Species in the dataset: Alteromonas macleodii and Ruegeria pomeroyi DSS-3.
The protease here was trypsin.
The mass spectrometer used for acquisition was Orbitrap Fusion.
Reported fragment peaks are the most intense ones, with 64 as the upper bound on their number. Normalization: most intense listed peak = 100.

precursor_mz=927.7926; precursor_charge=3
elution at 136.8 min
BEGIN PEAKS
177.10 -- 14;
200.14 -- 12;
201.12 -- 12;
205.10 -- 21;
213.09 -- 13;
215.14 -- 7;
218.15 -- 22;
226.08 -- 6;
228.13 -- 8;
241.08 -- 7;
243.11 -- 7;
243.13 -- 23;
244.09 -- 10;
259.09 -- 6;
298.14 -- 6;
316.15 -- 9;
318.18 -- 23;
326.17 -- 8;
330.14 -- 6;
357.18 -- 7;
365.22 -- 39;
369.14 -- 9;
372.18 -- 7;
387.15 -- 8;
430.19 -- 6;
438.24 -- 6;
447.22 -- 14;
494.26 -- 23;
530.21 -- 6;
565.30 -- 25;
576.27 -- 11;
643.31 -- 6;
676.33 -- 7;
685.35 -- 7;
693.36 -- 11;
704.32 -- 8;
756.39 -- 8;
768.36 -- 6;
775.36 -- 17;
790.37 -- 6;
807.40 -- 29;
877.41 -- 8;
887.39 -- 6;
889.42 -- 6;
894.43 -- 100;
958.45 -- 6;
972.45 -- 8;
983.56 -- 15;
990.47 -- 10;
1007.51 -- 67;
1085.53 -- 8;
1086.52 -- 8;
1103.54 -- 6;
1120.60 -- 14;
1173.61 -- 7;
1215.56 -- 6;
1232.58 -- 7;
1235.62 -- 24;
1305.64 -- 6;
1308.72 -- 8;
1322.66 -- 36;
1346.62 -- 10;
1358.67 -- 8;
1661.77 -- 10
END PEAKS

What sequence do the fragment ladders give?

Precursor at m/z 927.7926 and 3+, hence neutral mass 2780.356 Da.

From the C-terminus, the y series, with water plus one proton (19.018) as its origin:
y2 218.15: +199.13 = a gap that fits A + K (order open)
y3 365.22: +147.07 = F
y4 494.26: +129.04 = E
y5 565.30: +71.04 = A
y6 693.36: +128.06 = Q
y7 807.40: +114.04 = N
y8 894.43: +87.03 = S
y9 1007.51: +113.08 = L/I
y10 1120.60: +113.09 = L/I
y11 1235.62: +115.02 = D
y12 1322.66: +87.04 = S
End of the y ladder to MH+: 1458.70 = an unassigned stretch

The b series is read from the N-terminus and starts from a proton (1.007):
b2 205.10: +204.09 = a gap that fits F + G (order open)
b3 318.18: +113.08 = L/I
b4 447.22: +129.04 = E
b5 576.27: +129.05 = E
b6 704.32: +128.05 = Q
b7 775.36: +71.04 = A
b 1103.54: +328.18 = an unassigned stretch
b 1232.58: +129.04 = E
b 1346.62: +114.04 = N
b 1661.77: +315.15 = an unassigned stretch

b 1346.62 plus y 1322.66 differs from the neutral mass plus two protons by 113.09 = L/I

So far the sequence reads [gap 204.09]LEEQA[gap 328.18]ENLSDLLSNQAEF[gap 199.13], with masses in place of the unread parts. L stands for leucine or isoleucine, which have the same mass.

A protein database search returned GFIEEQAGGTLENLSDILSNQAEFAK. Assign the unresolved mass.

- GF: calculated 204.090, observed 204.09
- GGTL: calculated 328.175, observed 328.18
- AK: calculated 199.132, observed 199.13
The peptide's calculated mass is 2780.350 Da.

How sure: 99%
Marked peaks: a2 at 177.10 | y2-H2O at 200.14 | y2-NH3 at 201.12 | b2 at 205.10 | internal-TL at 215.14 | y2 at 218.15 | internal-EN-H2O at 226.08 | internal-NL at 228.13 | internal-EE-H2O at 241.08 | internal-NQ at 243.11 | internal-IE at 243.13 | internal-EN at 244.09 | internal-EE at 259.09 | internal-LSD-H2O at 298.14 | internal-LSD at 316.15 | b3 at 318.18 | internal-SNQ at 330.14 | internal-LEN at 357.18 | y3 at 365.22 | internal-EEQ-H2O at 369.14 | internal-IEE at 372.18 | internal-EEQ at 387.15 | b4 at 447.22 | y4 at 494.26 | y5 at 565.30 | b5 at 576.27 | y6-NH3 at 676.33 | y6 at 693.36 | b6 at 704.32 | b7 at 775.36 | y7-NH3 at 790.37 | y7 at 807.40 | y8-NH3 at 877.41 | y8 at 894.43 | b10-H2O at 972.45 | y9 at 1007.51 | b11-H2O at 1085.53 | b11-NH3 at 1086.52 | b11 at 1103.54 | y10 at 1120.60 | b12-NH3 at 1215.56 | b12 at 1232.58 | y11 at 1235.62 | y12-NH3 at 1305.64 | y12 at 1322.66 | b13 at 1346.62 | b16 at 1661.77